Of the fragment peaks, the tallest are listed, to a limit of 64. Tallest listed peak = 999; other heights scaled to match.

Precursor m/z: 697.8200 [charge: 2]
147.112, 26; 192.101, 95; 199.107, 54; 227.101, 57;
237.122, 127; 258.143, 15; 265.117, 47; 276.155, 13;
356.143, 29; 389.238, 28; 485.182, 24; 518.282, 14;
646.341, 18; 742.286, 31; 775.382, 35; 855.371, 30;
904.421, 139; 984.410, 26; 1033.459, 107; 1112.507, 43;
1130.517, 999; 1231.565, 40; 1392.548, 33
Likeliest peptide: YTPEEEQELEK (prob. 0.99)
Precursor mass error: +0.4 ppm | Bonds covered: 10 of 10 | Source protein: Protein ITPRID2 (ITPRID2, P28290) | Observed mass: 1393.625 Da
Peak annotations:
y1	147.112
y2	276.155
y3	389.238
y4	518.282
y5	646.341
y6	775.382
y7	904.421
y8	1033.459
y9	1130.517
y10	1231.565
b2	265.117
y2-H2O	258.143
y9-H2O	1112.507
a2	237.122
internal TP	199.107
internal PE	227.101
internal PEE	356.143
internal PEEEQE	742.286

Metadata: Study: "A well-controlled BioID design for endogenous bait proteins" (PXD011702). The sample comes from Homo sapiens. Experimental condition: strain: HCT116; material: cells; treatment: doxorubicin and biotin; dose: doxorubicin 1 µM; biotin 50 µM; time: 24 h; medium: McCoy's 5A with dialyzed FBS; extract: streptavidin enrichment of biotinylated proteins. Protein digestion was performed with trypsin. Mass spectrometer used: Q Exactive. Processing: isotope clusters collapsed and converted to charge 1; other peaks left as measured.